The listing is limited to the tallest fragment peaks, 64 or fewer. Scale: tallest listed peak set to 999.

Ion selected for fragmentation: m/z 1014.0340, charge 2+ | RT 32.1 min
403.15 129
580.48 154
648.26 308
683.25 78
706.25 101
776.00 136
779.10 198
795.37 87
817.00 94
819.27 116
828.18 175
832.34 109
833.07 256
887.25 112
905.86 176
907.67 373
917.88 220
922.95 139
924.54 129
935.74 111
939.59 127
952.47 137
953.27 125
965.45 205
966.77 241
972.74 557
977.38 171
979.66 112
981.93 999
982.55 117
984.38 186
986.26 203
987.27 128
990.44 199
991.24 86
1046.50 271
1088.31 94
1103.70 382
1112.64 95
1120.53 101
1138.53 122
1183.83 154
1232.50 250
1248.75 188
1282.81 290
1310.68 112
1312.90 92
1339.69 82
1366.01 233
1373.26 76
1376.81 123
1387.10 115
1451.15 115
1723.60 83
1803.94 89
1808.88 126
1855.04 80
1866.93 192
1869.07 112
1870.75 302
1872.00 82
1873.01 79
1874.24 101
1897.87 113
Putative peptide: (tmtpro)-DVEM(ox)EPVQQAEK(tmtpro) (99%)
Mods: a TMTpro tag on the N-terminus, oxidation on M4 and a TMTpro tag on K12
Molecular formula: C74[13C]14H145N17[15N]4O30S
Error: -0.2 ppm
Backbone bonds with an ion: 7 of 11
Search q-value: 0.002
Precursor neutral mass: 2026.053 Da
Residues whose order the peaks leave open: D1-E3, P6-V7, E11-K12
Identified fragments:
403.15 129 ?
580.48 154 y2
648.26 308 b3
683.25 78 ?
706.25 101 ?
776.00 136 ?
779.10 198 ?
795.37 87 b4
817.00 94 ?
819.27 116 ?
828.18 175 ?
832.34 109 ?
833.07 256 ?
887.25 112 ?
905.86 176 ?
907.67 373 y5
917.88 220 ?
922.95 139 ?
924.54 129 b5
935.74 111 ?
939.59 127 ?
952.47 137 ?
953.27 125 ?
965.45 205 ?
966.77 241 ?
972.74 557 ?
977.38 171 ?
979.66 112 ?
981.93 999 ?
982.55 117 ?
984.38 186 ?
986.26 203 ?
987.27 128 ?
990.44 199 ?
991.24 86 ?
1046.50 271 ?
1088.31 94 ?
1103.70 382 y7
1112.64 95 ?
1120.53 101 b7
1138.53 122 ?
1183.83 154 ?
1232.50 250 y8
1248.75 188 b8
1282.81 290 ?
1310.68 112 ?
1312.90 92 ?
1339.69 82 ?
1366.01 233 ?
1373.26 76 ?
1376.81 123 b9
1387.10 115 ?
1451.15 115 ?
1723.60 83 ?
1803.94 89 ?
1808.88 126 ?
1855.04 80 ?
1866.93 192 ?
1869.07 112 ?
1870.75 302 ?
1872.00 82 ?
1873.01 79 ?
1874.24 101 ?
1897.87 113 ?

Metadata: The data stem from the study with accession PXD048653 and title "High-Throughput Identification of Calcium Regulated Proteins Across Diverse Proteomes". Taxonomy: Homo sapiens. Sample conditions: strain: HEK293T; material: cell lysate, soluble fraction after heating; treatment: thermal gradient 42-62 °C (PISA); fraction: 3. The peptides come from proteins digested with trypsin. Tandem mass spectra were obtained on Orbitrap Eclipse by means of CID fragmentation. Low-resolution MS/MS; allow 0.5 m/z on fragment masses.